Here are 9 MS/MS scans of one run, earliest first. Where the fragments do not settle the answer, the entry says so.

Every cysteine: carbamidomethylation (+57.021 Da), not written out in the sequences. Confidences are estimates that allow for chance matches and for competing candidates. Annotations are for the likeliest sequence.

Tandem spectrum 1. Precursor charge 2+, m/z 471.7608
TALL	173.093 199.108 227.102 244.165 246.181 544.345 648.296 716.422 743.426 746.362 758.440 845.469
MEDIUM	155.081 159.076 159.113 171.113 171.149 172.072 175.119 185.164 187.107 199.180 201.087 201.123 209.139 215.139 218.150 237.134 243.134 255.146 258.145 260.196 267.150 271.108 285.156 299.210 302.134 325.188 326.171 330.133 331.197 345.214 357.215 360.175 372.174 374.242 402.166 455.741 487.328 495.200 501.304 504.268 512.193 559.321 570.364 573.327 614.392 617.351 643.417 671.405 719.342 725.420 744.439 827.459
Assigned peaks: a2+ (199.108), b2+ (227.102), y2+ (246.181), b3+ (326.171), y3-H2O+ (357.215), IEE internal (372.174), y4+ (504.268), y5+ (617.351), y6+ (716.422), y7-H2O+ (827.459), y7+ (845.469)
First choice: PEVIEEVK
Conf.: 98%
Lower-ranked matches: none
Modified residues: none; Elemental formula: C42H71N9O15; Share of listed intensity explained: 28%; Observed mass: 941.507 Da

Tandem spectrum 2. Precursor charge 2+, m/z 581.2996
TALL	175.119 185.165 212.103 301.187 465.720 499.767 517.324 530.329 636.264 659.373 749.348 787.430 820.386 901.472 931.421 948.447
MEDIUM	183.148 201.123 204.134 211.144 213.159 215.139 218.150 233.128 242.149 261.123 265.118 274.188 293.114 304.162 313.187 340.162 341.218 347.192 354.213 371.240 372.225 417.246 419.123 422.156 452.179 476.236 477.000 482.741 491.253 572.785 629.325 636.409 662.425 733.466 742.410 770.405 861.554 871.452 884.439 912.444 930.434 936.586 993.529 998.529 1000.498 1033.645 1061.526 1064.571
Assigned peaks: y1+ (175.119), a2+ (233.128), b2+ (261.123), y2+ (304.162), PNQ internal (340.162), y3+ (417.246), y8-NH3++ (491.253), y8++ (499.767), y4+ (530.329), prec-NH3++ (572.785), y5+ (659.373), y6-NH3+ (770.405), y6+ (787.430), y7-NH3+ (884.439), y7+ (901.472), y8+ (998.529)
First choice: YPNQEIIER
Conf.: 99%
Lower-ranked matches: none
Modified residues: none; Elemental formula: C51H80N14O17; Share of listed intensity explained: 38%; Observed mass: 1160.585 Da

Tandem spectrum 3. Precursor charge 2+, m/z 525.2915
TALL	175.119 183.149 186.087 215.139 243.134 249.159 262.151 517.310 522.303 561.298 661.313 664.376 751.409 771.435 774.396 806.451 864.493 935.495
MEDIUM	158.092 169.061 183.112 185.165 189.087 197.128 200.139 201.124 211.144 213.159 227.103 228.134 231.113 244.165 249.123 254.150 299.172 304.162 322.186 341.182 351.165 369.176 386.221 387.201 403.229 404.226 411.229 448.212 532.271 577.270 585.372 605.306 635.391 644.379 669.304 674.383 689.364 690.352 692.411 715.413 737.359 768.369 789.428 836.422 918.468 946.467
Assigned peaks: a2+ (158.092), b2-NH3+ (169.061), y1+ (175.119), b2+ (186.087), b3+ (299.172), b4-NH3+ (369.176), y3-NH3+ (387.201), y3+ (404.226), y4+ (517.310), y5+ (664.376), y6+ (751.409), y7+ (864.493)
First choice: ANLSFITQR
Conf.: 99%
Lower-ranked matches: none
Modified residues: none; Elemental formula: C46H76N14O14; Share of listed intensity explained: 29%; Observed mass: 1048.568 Da

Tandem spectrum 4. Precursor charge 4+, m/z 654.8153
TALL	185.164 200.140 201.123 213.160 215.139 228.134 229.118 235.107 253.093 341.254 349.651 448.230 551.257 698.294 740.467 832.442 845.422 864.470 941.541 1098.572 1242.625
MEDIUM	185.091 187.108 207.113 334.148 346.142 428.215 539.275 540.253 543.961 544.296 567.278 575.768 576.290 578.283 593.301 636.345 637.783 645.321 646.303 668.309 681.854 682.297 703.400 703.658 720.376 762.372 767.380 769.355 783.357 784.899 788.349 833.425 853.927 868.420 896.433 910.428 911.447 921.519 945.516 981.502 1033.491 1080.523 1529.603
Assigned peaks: b2+ (253.093), b3-H2O+ (334.148), b6++ (349.651), b5+ (551.257), b12++ (637.783), y5+ (668.309), b6+ (698.294), y6+ (767.380), y10+ (1242.625)
First choice: HDVQAM[+15.9949]VEGPGHVPLHQVEFNMK selected as M+1
Conf.: 75%
Lower-ranked matches: HDVQAM[+15.9949]VEGPGHVPLHQ[+0.9840]VEFNMK - 10%
Observed mass: 2615.232 Da (M+1 peak)

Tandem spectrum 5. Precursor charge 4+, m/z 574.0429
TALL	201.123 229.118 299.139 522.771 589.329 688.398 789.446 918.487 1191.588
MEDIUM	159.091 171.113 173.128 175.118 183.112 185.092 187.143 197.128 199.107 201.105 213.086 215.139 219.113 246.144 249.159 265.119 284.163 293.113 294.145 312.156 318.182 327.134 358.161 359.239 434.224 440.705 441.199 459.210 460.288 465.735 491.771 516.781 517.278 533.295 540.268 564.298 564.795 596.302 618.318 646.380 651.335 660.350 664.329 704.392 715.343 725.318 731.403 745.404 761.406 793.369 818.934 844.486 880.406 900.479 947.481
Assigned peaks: y7+++ (294.145), a2+ (299.139), b2+ (327.134), y7++ (440.705), y4-H2O+ (517.278), y10++ (596.302), y11-H2O++ (651.335), y11++ (660.350), y5+ (664.329), y13++ (745.404), y6+ (793.369), y14++ (818.934), y7+ (880.406), y10+ (1191.588)
First choice: YYETVFAVKPTLSEEEMKK selected as M+1
Conf.: 90%
Lower-ranked matches: none
Modified residues: none; Elemental formula: C105H162N22O33S; Share of listed intensity explained: 19%; Observed mass: 2292.142 Da (M+1 peak)

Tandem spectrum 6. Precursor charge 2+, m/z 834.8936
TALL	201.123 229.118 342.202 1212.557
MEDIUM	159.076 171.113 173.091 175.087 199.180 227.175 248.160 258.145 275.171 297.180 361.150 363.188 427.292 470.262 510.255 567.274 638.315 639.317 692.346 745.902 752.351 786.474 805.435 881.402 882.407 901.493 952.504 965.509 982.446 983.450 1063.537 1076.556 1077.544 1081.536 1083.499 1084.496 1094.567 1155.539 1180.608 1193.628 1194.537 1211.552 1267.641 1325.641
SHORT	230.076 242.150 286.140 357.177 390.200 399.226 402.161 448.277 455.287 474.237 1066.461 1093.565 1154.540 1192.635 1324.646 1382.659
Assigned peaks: b2+ (173.091), y2+ (248.160), b4+ (402.161), y4+ (448.277), y6+ (692.346), y7+ (805.435), y8+ (952.504), y9-H2O+ (1063.537), y9+ (1081.536), y10+ (1180.608), y11+ (1267.641), y12+ (1382.659)
First choice: ATNDSVEFLEDTVTK
Conf.: 90%
Lower-ranked matches: none
Modified residues: none; Elemental formula: C71H113N17O29; Share of listed intensity explained: 14%; Observed mass: 1667.773 Da

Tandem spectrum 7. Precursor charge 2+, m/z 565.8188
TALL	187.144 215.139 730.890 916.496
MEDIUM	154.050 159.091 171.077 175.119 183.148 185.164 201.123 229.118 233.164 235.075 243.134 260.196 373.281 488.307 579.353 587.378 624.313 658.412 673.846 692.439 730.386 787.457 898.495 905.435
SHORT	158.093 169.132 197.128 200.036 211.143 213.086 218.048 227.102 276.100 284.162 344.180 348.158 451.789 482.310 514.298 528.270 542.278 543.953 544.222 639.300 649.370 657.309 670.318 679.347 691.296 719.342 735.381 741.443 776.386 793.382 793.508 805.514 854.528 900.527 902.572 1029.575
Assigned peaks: a2+ (187.144), b2-H2O+ (197.128), DL-CO internal (201.123), b2+ (215.139), DL internal (229.118), LE internal (243.134), y2+ (260.196), b3+ (344.180), y3+ (373.281), y4+ (488.307), y5+ (587.378), y6+ (658.412), y7+ (787.457), y8-H2O+ (898.495), y8+ (916.496), y9+ (1029.575)
First choice: TLEEAVDLLK
Conf.: 99%
Lower-ranked matches: none
Modified residues: none; Elemental formula: C50H87N11O18; Share of listed intensity explained: 46%; Observed mass: 1129.623 Da

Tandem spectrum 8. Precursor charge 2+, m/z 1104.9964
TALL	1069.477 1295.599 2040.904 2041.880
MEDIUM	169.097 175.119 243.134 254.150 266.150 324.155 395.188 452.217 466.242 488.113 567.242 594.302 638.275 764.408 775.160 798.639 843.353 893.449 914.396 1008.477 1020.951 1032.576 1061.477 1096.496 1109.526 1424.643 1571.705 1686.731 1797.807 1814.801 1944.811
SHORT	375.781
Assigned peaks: b2+ (169.097), y1+ (175.119), b3+ (266.150), PPE internal (324.155), b4+ (395.188), PPEQ internal (452.217), y4+ (466.242), PPEQD internal (567.242), y5+ (594.302), b6+ (638.275), y7+ (764.408), y8+ (893.449), b8+ (914.396), y9+ (1008.477), y17++ (1020.951), y18++ (1069.477), prec-NH3++ (1096.496), y10+ (1109.526), y11+ (1295.599), y12+ (1424.643), y13+ (1571.705), y14+ (1686.731), y15+ (1814.801), y17+ (2040.904)
First choice: APPEQDFEWTDEGIQGAYR
Conf.: 99%
Lower-ranked matches: none
Modified residues: none; Elemental formula: C98H137N25O34; Share of listed intensity explained: 79%; Observed mass: 2207.978 Da

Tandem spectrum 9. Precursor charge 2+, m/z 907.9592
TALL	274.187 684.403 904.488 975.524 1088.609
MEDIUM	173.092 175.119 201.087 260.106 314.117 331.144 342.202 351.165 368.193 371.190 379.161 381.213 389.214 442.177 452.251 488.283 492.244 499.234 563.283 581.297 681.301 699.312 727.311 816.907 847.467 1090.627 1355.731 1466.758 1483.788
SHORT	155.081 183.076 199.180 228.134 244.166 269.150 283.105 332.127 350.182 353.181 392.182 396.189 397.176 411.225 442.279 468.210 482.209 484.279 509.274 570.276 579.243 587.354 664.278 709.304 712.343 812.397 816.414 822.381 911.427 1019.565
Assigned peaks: a2+ (173.092), y1+ (175.119), b2-H2O+ (183.076), b2+ (201.087), MQ internal (260.106), y2+ (274.187), QN[-17.0265]G internal (283.105), b3-H2O+ (314.117), AMQ internal (331.144), b3+ (332.127), N[-17.0265]GIL internal (381.213), y3+ (389.214), QN[-17.0265]GI internal (396.189), PVVD internal (411.225), b4-H2O+ (442.177), y4+ (488.283), y5+ (587.354), y6+ (684.403), a7+ (699.312), b7-H2O+ (709.304), b7+ (727.311), b8-H2O+ (822.381), y7+ (847.467), y8+ (904.488), b9+ (911.427), y9+ (975.524), y10+ (1088.609), y13+ (1355.731), y14-NH3+ (1466.758), y14+ (1483.788)
First choice: EAMQN[-17.0265]GILAGYPVVDVR
Conf.: 70%
Lower-ranked matches: none
Observed mass: 1813.904 Da

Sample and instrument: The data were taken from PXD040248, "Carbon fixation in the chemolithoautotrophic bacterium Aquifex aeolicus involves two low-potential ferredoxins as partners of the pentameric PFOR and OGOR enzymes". The material is from Aquifex aeolicus. Recorded for this sample: strain: VF5; material: cells; medium: SME mineral medium with thiosulfate under H2/CO2; time: late exponential phase; extract: total protein extract (5% SDS), S-Trap digestion. Digestion: trypsin. Instrument: Q Exactive, HCD.